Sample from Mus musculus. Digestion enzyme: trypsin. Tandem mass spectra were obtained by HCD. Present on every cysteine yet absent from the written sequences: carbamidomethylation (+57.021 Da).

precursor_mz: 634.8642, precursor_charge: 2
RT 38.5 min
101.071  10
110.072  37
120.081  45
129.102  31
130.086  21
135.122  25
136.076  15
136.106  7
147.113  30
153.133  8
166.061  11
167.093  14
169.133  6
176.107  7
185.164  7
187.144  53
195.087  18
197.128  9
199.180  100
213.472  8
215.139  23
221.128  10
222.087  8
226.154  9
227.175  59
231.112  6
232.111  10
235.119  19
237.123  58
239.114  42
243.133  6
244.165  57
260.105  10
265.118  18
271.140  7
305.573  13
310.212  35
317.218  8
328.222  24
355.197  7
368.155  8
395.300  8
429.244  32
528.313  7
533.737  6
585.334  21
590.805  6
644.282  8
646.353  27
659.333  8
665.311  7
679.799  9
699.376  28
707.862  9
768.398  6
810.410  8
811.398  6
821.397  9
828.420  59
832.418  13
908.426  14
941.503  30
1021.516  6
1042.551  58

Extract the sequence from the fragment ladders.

In neutral form, the 2+ precursor at m/z 634.8642 has a mass of 1267.714 Da.

Here is the y series, read from the C-terminus and starting from water plus a proton (19.018):
y1 147.113: +128.095 = K
y2 244.165: +97.052 = P
y4 429.244: +185.079 = maybe A + N, or G + Q; order not shown
y5 528.313: +99.069 = V
y6 585.334: +57.021 = G
y7 699.376: +114.042 = N
y8 828.420: +129.044 = E
y9 941.503: +113.083 = L/I
y10 1042.551: +101.048 = T
Final y -> MH+: 226.17 = maybe L/I + L/I

Take a proton (1.007) as the start and read the b series from the N-terminus:
b2 227.175: +226.168 = maybe L/I + L/I
b3 328.222: +101.047 = T

Putting the steps together: [gap 226.168]TLENGV[gap 185.079]PK. This is not a full sequence. L is written for L/I.

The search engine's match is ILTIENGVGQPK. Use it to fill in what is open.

The gap of 226.168 is IL, calculated 226.168.
The gap of 185.079 is GQ, calculated 185.080.
Total: 1267.714 Da calculated, 1267.714 Da from the precursor.

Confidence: 0.99
Ion assignments: 101.07 immonium Q; 129.10 y_1-H2O; 130.09 y_1-NH3; 147.11 y_1; 187.14 internal LT-CO; 197.13 internal LT-H2O; 199.18 a_2; 215.14 internal LT; 226.15 y_2-H2O; 227.18 b_2; 243.13 internal IE; 244.17 y_2; 271.14 internal NGV; 310.21 b_3-H2O; 328.22 b_3; 355.20 y_3-NH3; 429.24 y_4; 528.31 y_5; 585.33 y_6; 699.38 y_7; 810.41 y_8-H2O; 811.40 y_8-NH3; 828.42 y_8; 941.50 y_9; 1042.55 y_10